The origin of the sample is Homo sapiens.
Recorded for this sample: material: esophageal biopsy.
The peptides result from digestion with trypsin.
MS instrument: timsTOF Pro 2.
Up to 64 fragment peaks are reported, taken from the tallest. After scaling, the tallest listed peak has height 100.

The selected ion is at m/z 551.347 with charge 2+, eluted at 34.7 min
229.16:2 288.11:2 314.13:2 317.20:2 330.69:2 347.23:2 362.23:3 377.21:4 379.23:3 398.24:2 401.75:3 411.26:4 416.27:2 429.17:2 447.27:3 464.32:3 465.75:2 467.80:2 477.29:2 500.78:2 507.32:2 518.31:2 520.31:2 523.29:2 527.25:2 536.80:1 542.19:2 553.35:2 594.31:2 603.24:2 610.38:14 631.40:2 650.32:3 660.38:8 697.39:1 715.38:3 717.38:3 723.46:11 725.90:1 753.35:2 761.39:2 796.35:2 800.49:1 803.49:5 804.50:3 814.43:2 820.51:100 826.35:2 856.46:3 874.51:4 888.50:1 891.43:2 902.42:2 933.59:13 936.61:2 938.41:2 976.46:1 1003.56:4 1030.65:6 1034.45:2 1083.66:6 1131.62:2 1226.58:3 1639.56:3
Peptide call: APLPLGHIKR, high, 99%
Mods: none | Formula: C51H88N16O11 | Bonds covered: 6 of 9 | Measured neutral mass: 1100.679 Da | Order taken from the database: H7-R10
Peak labels:
229.16 2 unassigned
288.11 2 unassigned
314.13 2 unassigned
317.20 2 unassigned
330.69 2 unassigned
347.23 2 unassigned
362.23 3 y6(2+)
377.21 4 unassigned
379.23 3 b4
398.24 2 unassigned
401.75 3 unassigned
411.26 4 unassigned
416.27 2 unassigned
429.17 2 unassigned
447.27 3 unassigned
464.32 3 unassigned
465.75 2 unassigned
467.80 2 unassigned
477.29 2 unassigned
500.78 2 unassigned
507.32 2 y9-NH3(2+)
518.31 2 unassigned
520.31 2 unassigned
523.29 2 unassigned
527.25 2 unassigned
536.80 1 unassigned
542.19 2 unassigned
553.35 2 y4
594.31 2 unassigned
603.24 2 unassigned
610.38 14 y5
631.40 2 unassigned
650.32 3 unassigned
660.38 8 unassigned
697.39 1 unassigned
715.38 3 unassigned
717.38 3 unassigned
723.46 11 y6
725.90 1 unassigned
753.35 2 unassigned
761.39 2 unassigned
796.35 2 unassigned
800.49 1 unassigned
803.49 5 y7-NH3
804.50 3 unassigned
814.43 2 unassigned
820.51 100 y7
826.35 2 unassigned
856.46 3 unassigned
874.51 4 unassigned
888.50 1 unassigned
891.43 2 unassigned
902.42 2 unassigned
933.59 13 y8
936.61 2 unassigned
938.41 2 unassigned
976.46 1 unassigned
1003.56 4 unassigned
1030.65 6 y9
1034.45 2 unassigned
1083.66 6 unassigned
1131.62 2 unassigned
1226.58 3 unassigned
1639.56 3 unassigned